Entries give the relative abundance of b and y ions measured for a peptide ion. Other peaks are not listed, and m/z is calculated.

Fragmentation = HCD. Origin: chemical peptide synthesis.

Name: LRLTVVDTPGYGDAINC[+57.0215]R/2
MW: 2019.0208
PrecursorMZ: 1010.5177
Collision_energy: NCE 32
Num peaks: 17
175.119 16 y1
270.192 8 b2
383.277 3 b3
449.193 4 y3
633.314 57 y5
729.883 3 b14++
797.488 100 b7
898.536 11 b8
1025.447 6 y9
1122.500 23 y10
1223.547 66 y11
1338.574 13 y12
1387.722 33 b13
1437.643 6 y13
1458.759 4 b14
1536.711 5 y14
1637.759 5 y15

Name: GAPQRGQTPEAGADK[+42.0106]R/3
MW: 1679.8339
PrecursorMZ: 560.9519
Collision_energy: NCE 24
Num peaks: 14
129.066 7 b2
345.224 20 y2
398.707 22 b8++
443.225 100 y8++
493.749 18 y9++
511.754 9 b10++
547.273 18 b11++
588.310 47 y5
659.347 36 y6
695.358 9 b7
776.895 96 y14++
788.390 11 y7
796.406 42 b8
885.442 40 y8

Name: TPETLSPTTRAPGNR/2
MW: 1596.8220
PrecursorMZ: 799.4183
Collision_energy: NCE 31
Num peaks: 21
175.119 42 y1
199.108 13 b2
328.150 20 b3
429.198 18 b4
443.236 43 y4
485.265 13 y9++
514.273 30 y5
528.781 9 y10++
542.282 11 b5
578.304 3 b11++
585.323 7 y11++
629.314 17 b6
635.847 100 y12++
700.368 32 y13++
748.894 30 y14++
969.522 14 y9
1056.554 11 y10
1084.563 8 b10
1155.600 20 b11
1169.639 4 y11
1423.718 18 b14

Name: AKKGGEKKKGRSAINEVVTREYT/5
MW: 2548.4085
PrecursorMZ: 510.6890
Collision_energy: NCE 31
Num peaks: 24
120.066 10 y1
200.139 8 b2
328.234 1 b3
384.698 3 y6++
414.259 2 b8++
478.306 1 b9++
480.632 3 b14+++
518.646 38 b15+++
561.660 100 b16+++
568.273 4 y4
571.320 2 b6
594.683 12 b17+++
628.383 1 b12++
663.902 1 b13++
669.320 42 y5
699.415 2 b7
720.444 4 b14++
756.436 3 b21+++
768.389 53 y6
769.402 21 y13++
777.465 8 b15++
841.987 15 b16++
867.457 2 y7
891.521 2 b17++

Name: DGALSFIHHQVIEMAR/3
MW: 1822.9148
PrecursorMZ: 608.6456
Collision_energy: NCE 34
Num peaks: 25
173.056 91 b2
175.119 36 y1
244.093 100 b3
246.156 4 y2
310.165 1 y5++
357.177 5 b4
377.197 12 y3
444.209 3 b5
492.258 24 y8++
506.239 14 y4
553.773 3 b10++
560.788 53 y9++
603.307 6 b11++
617.330 17 y10++
619.323 19 y5
690.864 20 y11++
718.392 18 y6
734.380 89 y12++
790.922 39 y13++
826.440 6 y14++
846.450 22 y7
978.479 1 b9
983.509 26 y8
1120.568 7 y9
1233.652 1 y10

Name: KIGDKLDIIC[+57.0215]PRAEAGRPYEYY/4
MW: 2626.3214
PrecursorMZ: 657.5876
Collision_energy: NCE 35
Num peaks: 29
182.081 66 y1
242.186 10 b2
299.208 2 b3
328.211 4 b6++
345.145 16 y2
385.724 18 b7++
414.235 42 b4
442.266 4 b8++
542.330 18 b5
655.414 4 b6
734.303 4 y5
736.352 46 y12++
738.705 10 y18+++
761.735 42 b20+++
770.441 14 b7
777.048 4 y19+++
796.055 18 y20+++
805.440 2 b14++
816.090 10 b21+++
816.367 80 y13++
833.749 28 y21+++
872.909 100 y14++
883.525 6 b8
929.451 62 y15++
986.965 98 y16++
1018.463 6 y8
1043.507 38 y17++
1107.554 4 y18++
1218.543 4 y10

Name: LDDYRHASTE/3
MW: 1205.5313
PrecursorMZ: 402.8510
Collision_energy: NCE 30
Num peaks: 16
148.060 100 y1
229.118 29 b2
249.108 51 y2
336.140 6 y3
344.145 56 b3
400.688 67 b6++
407.177 14 y4
432.204 25 y7++
436.206 42 b7++
479.723 50 b8++
489.717 11 y8++
544.236 9 y5
547.231 57 y9++
663.310 17 b5
700.337 7 y6
800.369 20 b6

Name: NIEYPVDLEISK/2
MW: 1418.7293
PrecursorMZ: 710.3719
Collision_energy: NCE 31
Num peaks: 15
147.113 2 y1
228.134 100 b2
234.145 9 y2
347.229 9 y3
357.177 76 b3
450.755 19 y8++
476.271 11 y4
520.240 3 b4
532.287 4 y9++
589.356 14 y5
704.383 11 y6
803.451 5 y7
900.504 70 y8
1063.567 28 y9
1192.610 29 y10

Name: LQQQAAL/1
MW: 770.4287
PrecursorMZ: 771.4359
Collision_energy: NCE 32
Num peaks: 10
132.102 5 y1
203.139 13 y2
242.150 100 b2
274.176 4 y3
370.208 64 b3
402.235 11 y4
498.267 30 b4
530.293 15 y5
569.304 44 b5
640.341 19 b6

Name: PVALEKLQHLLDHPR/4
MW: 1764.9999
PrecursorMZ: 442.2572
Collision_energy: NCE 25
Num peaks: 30
175.119 4 y1
197.128 16 b2
205.119 7 y3++
268.166 7 b3
272.172 14 y2
319.174 2 y5++
375.716 5 y6++
376.881 4 y9+++
381.250 4 b4
409.231 16 y3
419.579 4 y10+++
444.246 11 y7++
453.266 4 b12+++
462.593 4 y11+++
498.952 4 b13+++
500.288 14 y12+++
508.275 4 y8++
508.798 5 b9++
510.292 4 b5
523.967 100 y13+++
524.258 14 y4
556.990 30 y14+++
564.817 9 y9++
628.865 7 y10++
637.342 18 y5
679.396 5 b12++
693.386 16 y11++
749.928 7 y12++
750.426 12 y6
785.447 4 y13++

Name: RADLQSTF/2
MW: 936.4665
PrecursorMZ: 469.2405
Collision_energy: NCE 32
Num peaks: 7
166.086 100 y1
267.134 29 y2
343.172 37 b3
456.257 38 b4
584.315 48 b5
671.347 19 b6
772.395 18 b7

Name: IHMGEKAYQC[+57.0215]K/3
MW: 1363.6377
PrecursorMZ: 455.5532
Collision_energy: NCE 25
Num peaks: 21
147.113 2 y1
251.150 29 b2
299.636 1 y4++
307.143 5 y2
335.155 3 y5++
382.191 6 b3
384.197 3 b7++
399.202 3 y6++
435.202 5 y3
439.212 1 b4
463.724 1 y7++
465.729 1 b8++
492.234 17 y8++
557.755 100 y9++
568.255 5 b5
598.265 12 y4
626.284 35 y10++
669.302 11 y5
696.350 2 b6
797.397 1 y6
983.461 2 y8

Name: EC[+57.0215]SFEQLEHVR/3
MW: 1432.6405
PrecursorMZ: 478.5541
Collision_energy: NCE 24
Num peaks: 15
175.119 3 y1
270.648 1 y4++
274.187 2 y2
290.081 4 b2
327.190 4 y5++
391.219 9 y6++
411.246 5 y3
455.741 26 y7++
529.275 29 y8++
540.289 7 y4
572.791 100 y9++
652.806 4 y10++
653.373 4 y5
781.432 3 y6
910.474 2 y7